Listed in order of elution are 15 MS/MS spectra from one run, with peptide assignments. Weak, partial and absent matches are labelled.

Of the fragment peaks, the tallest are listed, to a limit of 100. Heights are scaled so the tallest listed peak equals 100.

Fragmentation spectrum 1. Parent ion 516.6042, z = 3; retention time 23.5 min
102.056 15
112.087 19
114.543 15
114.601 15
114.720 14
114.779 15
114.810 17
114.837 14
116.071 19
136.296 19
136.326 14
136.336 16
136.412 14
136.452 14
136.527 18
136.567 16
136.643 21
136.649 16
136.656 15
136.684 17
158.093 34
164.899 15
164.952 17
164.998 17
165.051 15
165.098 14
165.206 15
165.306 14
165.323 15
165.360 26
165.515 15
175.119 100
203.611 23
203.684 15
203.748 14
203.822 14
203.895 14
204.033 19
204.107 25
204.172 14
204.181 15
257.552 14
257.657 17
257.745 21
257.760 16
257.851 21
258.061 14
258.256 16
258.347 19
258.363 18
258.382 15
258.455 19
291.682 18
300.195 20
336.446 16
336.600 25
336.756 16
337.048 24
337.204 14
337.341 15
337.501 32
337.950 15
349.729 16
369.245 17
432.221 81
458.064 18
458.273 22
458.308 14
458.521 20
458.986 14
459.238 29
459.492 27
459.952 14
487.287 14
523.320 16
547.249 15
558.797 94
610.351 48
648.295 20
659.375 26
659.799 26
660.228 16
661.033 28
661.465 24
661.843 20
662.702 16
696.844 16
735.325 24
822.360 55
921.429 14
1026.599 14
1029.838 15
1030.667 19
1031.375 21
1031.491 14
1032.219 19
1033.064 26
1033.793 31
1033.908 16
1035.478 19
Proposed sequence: (+229.16)-RPGSVSSTDQER
Estimated confidence: high, 90%
Other contenders: none found
Ion assignments:
m/z 102.056: E immonium
m/z 112.087: R-NH3 immonium
m/z 158.093: y1-NH3
m/z 175.119: y1
m/z 432.221: y3
m/z 523.320: b3-NH3
m/z 547.249: y4
m/z 558.797: b9++
m/z 610.351: b4-NH3
m/z 648.295: y5
m/z 735.325: y6
m/z 822.360: y7
m/z 921.429: y8

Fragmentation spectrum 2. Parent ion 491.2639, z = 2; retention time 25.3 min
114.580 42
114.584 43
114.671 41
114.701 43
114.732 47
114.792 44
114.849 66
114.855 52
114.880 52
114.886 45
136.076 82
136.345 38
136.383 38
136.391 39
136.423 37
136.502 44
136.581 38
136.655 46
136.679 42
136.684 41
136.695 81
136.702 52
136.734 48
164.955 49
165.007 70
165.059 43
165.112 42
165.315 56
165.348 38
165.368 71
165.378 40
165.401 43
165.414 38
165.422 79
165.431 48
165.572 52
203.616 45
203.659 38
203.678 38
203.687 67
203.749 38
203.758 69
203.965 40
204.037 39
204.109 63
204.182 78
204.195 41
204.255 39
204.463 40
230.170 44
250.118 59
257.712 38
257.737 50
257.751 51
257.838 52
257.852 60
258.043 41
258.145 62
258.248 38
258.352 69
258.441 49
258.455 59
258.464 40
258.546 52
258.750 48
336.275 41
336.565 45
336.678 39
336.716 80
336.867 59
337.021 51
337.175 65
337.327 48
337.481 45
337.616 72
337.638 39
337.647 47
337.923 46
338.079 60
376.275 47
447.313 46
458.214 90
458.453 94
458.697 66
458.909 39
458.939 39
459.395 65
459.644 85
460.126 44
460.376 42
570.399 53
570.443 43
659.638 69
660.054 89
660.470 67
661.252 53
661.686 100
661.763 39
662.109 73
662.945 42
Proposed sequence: not identified

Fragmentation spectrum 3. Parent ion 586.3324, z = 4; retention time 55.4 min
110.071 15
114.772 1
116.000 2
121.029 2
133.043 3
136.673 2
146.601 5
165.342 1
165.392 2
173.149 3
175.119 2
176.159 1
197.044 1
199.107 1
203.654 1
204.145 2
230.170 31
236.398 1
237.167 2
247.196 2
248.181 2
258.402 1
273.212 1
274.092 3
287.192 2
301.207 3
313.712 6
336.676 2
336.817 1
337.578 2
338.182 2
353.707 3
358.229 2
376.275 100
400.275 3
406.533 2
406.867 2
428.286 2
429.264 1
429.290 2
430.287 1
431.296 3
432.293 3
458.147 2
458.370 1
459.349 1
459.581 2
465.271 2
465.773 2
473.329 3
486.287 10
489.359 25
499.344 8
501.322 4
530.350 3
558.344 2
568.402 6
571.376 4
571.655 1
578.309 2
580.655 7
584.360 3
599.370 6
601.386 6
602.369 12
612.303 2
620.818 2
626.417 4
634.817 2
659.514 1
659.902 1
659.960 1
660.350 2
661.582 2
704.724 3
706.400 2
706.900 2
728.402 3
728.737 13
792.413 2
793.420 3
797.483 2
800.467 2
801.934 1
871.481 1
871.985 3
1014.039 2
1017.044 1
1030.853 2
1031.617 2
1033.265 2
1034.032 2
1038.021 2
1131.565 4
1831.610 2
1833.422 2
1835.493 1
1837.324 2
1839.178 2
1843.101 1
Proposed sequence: unassigned

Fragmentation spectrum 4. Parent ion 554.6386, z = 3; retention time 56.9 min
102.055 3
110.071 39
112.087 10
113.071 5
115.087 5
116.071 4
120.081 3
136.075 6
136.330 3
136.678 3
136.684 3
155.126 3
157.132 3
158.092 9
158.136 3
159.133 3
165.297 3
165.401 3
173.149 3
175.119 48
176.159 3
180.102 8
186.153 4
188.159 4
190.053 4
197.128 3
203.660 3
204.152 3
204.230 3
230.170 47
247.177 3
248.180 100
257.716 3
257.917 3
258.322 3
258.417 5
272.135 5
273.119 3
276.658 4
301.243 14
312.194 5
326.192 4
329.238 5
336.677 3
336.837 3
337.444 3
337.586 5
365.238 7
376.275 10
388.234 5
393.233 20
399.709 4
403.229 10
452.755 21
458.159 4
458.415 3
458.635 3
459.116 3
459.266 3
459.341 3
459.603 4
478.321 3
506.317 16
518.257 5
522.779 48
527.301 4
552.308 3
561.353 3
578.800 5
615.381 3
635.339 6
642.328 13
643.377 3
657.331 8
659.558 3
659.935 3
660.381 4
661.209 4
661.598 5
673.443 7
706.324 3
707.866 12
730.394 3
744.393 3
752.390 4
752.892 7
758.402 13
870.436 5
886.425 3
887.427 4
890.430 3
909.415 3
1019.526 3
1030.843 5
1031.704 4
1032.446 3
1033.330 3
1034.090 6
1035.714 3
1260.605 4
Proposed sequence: no reliable match

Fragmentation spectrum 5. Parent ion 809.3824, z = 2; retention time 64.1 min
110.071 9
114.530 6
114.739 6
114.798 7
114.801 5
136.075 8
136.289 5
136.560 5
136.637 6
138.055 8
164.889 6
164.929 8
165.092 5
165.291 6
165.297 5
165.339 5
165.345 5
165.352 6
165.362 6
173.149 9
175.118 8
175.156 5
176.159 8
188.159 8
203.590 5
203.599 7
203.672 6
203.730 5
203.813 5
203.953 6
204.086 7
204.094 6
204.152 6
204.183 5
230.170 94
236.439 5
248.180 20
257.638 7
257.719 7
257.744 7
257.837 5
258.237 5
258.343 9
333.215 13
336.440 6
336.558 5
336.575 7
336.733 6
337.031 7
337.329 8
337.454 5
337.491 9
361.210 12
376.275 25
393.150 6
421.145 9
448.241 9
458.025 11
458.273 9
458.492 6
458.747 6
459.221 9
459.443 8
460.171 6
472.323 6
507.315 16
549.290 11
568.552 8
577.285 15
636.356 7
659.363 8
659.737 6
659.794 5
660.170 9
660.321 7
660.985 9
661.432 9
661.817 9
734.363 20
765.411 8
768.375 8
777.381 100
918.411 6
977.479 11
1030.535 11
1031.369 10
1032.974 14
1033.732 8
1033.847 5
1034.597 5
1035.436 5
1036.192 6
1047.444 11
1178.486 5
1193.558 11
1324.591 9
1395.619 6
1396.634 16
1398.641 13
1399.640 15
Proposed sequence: (+229.16)-MSEM(+15.99)EEEMK(+229.16)
Estimated confidence: high, 90%
Other contenders: none found
Ion assignments:
m/z 230.170: intact tag
m/z 333.215: a1
m/z 361.210: b1
m/z 376.275: y1
m/z 448.241: b2
m/z 507.315: y2
m/z 549.290: a3
m/z 577.285: b3
m/z 636.356: y3
m/z 660.321: b4-CH4SO
m/z 777.381: prec-CH4SO++
m/z 918.411: b6-CH4SO
m/z 977.479: y6-CH4SO
m/z 1047.444: b7-CH4SO
m/z 1178.486: b8-CH4SO
m/z 1193.558: y8-CH4SO

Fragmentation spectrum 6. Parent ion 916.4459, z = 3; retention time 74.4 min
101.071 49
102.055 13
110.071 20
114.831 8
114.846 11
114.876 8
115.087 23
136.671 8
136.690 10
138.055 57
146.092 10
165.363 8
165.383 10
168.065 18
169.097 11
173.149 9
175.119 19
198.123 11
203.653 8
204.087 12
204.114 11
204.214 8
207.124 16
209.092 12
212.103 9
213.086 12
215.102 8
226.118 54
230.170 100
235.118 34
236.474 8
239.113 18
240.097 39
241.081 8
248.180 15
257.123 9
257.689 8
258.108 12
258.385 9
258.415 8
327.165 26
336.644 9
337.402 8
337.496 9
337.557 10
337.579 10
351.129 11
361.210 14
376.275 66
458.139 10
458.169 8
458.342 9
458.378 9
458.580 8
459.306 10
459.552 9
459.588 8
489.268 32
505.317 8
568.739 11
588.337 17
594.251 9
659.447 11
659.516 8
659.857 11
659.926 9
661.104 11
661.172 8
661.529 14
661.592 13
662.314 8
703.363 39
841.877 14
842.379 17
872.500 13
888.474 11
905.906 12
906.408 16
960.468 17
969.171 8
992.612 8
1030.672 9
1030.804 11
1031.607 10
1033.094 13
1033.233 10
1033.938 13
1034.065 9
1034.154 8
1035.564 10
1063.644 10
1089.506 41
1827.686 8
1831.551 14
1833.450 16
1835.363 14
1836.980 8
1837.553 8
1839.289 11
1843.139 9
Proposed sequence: unknown

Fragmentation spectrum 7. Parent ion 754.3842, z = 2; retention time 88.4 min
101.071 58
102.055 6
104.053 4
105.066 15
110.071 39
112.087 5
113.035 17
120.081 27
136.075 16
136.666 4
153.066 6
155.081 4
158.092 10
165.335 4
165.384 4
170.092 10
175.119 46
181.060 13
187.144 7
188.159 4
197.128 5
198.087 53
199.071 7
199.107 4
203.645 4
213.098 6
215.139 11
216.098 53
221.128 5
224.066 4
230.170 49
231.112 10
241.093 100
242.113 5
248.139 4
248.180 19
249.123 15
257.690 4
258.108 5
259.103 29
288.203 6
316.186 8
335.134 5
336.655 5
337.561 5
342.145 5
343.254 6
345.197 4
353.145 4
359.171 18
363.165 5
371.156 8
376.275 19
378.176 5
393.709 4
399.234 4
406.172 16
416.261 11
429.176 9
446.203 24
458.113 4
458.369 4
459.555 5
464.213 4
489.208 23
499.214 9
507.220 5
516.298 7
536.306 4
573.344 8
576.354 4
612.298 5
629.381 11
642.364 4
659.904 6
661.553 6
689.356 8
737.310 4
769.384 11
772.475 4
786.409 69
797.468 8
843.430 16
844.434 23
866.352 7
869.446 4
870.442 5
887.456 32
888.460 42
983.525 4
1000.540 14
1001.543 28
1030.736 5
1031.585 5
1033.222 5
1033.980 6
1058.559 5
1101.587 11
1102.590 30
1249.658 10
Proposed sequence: no peptide assigned

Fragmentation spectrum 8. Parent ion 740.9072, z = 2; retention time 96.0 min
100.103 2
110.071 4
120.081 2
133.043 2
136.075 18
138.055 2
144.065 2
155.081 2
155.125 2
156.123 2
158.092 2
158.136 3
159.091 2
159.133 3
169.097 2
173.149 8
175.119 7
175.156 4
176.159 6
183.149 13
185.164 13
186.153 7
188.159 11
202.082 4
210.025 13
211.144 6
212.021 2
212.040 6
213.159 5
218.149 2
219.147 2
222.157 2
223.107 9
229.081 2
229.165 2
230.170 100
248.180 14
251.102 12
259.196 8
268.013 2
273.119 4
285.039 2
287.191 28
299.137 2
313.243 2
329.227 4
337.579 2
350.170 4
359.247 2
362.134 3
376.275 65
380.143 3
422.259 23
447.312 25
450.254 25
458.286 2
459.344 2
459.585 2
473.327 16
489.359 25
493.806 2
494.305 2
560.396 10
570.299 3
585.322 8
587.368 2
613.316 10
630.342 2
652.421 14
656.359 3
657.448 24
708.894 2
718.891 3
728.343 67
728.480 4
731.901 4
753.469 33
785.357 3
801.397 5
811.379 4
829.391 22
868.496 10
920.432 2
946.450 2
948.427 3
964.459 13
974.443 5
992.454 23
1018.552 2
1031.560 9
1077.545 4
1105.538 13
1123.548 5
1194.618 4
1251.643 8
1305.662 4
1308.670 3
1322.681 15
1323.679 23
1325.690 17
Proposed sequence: (+229.16)-GYYDTYLK(+229.16)
Estimated confidence: very high, 99%
Other contenders: none found
Ion assignments:
m/z 136.075: Y immonium
m/z 230.170: intact tag
m/z 259.196: a1
m/z 287.191: b1
m/z 359.247: y1-NH3
m/z 362.134: int. YDT-H2O
m/z 376.275: y1
m/z 380.143: int. YDT
m/z 422.259: a2
m/z 450.254: b2
m/z 489.359: y2
m/z 585.322: a3
m/z 613.316: b3
m/z 652.421: y3
m/z 728.343: b4
m/z 731.901: prec-H2O++
m/z 753.469: y4
m/z 801.397: a5
m/z 811.379: b5-H2O
m/z 829.391: b5
m/z 868.496: y5
m/z 964.459: a6
m/z 974.443: b6-H2O
m/z 992.454: b6
m/z 1031.560: y6
m/z 1077.545: a7
m/z 1105.538: b7
m/z 1194.618: y7

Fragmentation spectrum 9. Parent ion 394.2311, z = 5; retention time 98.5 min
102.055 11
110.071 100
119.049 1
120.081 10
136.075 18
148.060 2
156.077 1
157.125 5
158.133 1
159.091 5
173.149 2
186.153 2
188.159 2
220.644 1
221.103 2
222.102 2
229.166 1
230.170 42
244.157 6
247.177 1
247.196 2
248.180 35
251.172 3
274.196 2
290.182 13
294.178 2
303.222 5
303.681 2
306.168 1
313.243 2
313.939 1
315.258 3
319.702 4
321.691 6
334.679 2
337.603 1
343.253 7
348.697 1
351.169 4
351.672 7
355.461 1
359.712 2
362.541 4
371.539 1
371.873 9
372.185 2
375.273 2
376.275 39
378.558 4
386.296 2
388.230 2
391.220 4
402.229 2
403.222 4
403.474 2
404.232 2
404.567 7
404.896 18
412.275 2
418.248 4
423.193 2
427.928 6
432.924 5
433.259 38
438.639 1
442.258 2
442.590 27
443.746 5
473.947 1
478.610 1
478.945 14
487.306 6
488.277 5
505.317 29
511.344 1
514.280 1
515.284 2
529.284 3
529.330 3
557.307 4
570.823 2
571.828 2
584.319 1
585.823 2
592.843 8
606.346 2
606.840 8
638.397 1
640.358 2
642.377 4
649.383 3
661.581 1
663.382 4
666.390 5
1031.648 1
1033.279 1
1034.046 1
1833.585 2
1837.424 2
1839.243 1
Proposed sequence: (+229.16)-VTDPQLEVTLHEK(+229.16)
Estimated confidence: high, 90%
Other contenders: none found
Ion assignments:
m/z 102.055: E immonium
m/z 110.071: H immonium
m/z 230.170: intact tag
m/z 244.157: y2-H2O++
m/z 321.691: y3++
m/z 376.275: y1
m/z 412.275: b2-H2O
m/z 442.590: y9+++
m/z 487.306: y2-H2O
m/z 505.317: y2
m/z 663.382: y9++

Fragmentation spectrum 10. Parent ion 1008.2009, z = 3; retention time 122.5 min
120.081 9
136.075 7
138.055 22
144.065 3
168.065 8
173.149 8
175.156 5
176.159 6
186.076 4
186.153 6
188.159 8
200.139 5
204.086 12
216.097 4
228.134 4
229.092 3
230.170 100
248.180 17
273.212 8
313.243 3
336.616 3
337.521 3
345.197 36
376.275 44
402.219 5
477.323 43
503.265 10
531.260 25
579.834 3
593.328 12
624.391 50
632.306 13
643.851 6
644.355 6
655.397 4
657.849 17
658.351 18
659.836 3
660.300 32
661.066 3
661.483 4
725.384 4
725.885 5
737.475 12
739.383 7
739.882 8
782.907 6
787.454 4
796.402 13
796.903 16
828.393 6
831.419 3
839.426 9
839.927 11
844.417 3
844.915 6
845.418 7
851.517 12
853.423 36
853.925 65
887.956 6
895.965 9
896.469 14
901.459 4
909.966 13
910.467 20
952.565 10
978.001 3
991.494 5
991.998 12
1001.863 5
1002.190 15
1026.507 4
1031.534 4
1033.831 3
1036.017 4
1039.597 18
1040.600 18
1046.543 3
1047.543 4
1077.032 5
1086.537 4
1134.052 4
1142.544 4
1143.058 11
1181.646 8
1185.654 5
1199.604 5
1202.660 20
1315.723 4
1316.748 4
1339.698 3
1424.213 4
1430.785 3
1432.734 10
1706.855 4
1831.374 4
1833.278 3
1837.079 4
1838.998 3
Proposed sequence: no peptide assigned

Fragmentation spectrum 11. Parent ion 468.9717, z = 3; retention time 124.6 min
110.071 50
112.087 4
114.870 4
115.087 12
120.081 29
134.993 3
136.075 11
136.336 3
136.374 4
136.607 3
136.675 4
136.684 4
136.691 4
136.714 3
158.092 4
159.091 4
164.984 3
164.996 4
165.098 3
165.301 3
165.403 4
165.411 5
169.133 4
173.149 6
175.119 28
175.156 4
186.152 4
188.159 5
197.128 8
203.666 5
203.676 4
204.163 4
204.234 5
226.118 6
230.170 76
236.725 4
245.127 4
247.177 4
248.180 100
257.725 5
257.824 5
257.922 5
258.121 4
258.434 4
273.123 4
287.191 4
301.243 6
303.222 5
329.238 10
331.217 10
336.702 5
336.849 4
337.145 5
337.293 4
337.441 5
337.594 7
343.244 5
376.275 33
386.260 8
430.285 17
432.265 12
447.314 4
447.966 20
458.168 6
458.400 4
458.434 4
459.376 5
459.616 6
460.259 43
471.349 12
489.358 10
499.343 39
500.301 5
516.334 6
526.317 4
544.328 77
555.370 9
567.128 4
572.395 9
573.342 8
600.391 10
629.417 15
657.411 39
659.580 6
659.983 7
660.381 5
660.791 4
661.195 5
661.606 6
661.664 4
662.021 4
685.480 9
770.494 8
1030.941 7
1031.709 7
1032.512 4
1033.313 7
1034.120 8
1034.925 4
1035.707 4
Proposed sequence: no peptide assigned

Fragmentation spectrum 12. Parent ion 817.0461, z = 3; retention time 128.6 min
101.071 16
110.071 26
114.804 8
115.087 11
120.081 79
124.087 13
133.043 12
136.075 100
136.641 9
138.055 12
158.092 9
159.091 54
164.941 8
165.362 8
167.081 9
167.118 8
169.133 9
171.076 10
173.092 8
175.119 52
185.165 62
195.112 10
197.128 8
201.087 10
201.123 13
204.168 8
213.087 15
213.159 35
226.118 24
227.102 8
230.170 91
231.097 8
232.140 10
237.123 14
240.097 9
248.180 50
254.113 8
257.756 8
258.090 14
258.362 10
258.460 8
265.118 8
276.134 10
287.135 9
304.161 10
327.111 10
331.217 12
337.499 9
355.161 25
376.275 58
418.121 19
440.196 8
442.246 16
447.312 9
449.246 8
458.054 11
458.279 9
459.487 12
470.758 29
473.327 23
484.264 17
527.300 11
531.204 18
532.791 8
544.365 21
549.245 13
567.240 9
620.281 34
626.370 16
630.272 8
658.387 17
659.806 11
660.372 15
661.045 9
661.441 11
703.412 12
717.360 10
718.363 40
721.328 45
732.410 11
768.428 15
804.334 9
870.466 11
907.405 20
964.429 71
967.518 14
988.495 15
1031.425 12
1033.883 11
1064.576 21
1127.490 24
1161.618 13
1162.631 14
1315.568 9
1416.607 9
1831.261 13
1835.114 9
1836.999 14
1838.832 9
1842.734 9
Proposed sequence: unknown

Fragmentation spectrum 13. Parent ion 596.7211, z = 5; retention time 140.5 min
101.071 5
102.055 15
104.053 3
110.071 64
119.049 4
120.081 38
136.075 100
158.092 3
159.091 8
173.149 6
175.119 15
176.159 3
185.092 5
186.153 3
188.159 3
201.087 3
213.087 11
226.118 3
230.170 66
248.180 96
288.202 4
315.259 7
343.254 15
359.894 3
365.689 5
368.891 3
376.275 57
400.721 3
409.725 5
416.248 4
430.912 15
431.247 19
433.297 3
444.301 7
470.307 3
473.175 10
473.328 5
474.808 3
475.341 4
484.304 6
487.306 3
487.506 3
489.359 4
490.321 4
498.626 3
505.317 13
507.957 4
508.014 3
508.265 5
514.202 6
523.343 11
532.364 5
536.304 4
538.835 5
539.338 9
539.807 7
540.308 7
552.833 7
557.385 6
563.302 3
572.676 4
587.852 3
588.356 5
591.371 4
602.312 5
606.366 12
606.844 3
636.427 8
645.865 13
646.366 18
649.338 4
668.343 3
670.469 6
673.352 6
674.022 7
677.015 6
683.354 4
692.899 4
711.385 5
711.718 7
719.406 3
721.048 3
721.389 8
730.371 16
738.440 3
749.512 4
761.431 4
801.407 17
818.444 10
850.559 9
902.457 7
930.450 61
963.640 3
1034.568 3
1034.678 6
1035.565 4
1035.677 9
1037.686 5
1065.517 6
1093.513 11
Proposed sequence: not identified

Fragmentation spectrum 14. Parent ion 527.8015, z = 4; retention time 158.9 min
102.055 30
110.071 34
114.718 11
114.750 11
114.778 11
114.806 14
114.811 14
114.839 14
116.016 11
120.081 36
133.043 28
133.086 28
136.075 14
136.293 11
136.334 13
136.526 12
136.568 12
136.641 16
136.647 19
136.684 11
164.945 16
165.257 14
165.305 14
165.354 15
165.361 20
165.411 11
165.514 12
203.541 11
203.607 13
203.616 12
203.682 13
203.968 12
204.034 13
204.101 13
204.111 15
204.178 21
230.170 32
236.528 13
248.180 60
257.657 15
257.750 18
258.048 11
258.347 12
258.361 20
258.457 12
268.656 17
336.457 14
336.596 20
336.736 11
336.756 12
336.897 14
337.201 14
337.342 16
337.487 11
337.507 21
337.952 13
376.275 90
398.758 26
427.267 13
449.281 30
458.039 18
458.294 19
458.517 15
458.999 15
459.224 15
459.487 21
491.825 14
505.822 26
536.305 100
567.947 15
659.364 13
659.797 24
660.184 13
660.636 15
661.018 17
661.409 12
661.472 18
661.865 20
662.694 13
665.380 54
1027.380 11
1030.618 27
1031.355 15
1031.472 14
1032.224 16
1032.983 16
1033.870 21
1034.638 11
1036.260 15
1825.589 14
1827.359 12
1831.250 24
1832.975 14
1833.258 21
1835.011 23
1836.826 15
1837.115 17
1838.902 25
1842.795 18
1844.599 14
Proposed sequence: no reliable match

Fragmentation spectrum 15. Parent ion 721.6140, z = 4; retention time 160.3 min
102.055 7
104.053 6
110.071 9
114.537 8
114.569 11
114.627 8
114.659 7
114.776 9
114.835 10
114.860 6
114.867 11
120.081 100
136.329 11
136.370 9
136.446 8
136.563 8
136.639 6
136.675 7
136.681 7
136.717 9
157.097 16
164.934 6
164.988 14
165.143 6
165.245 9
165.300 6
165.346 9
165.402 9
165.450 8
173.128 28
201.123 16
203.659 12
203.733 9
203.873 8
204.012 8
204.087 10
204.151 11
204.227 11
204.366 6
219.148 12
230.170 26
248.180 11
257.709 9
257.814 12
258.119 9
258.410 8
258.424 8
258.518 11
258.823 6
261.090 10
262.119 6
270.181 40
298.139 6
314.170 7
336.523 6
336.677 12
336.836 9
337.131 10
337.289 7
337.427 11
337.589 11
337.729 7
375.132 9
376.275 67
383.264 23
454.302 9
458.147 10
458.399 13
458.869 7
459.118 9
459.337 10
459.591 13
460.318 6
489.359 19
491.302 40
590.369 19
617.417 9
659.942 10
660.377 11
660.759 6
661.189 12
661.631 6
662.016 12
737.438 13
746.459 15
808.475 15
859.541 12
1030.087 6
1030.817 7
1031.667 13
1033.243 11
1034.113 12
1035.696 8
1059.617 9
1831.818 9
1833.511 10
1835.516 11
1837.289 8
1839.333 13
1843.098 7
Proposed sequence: no peptide assigned

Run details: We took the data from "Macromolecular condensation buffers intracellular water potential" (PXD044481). Source species: Mus musculus. Lysis in urea, Lys-C/trypsin digestion, TMT10plex labelling, pooled, basic pH reverse-phase fractionation into 18 fractions, nanoLC-MS/MS on Q Exactive Plus, data-dependent acquisition. Conditions of this sample: material: primary lung fibroblasts; tmt channels: control, hypoosmotic, hyperosmotic, low temperature, high temperature (duplicates) mixed in one run. Protein cleavage by trypsin. Note that fragmentation was by HCD.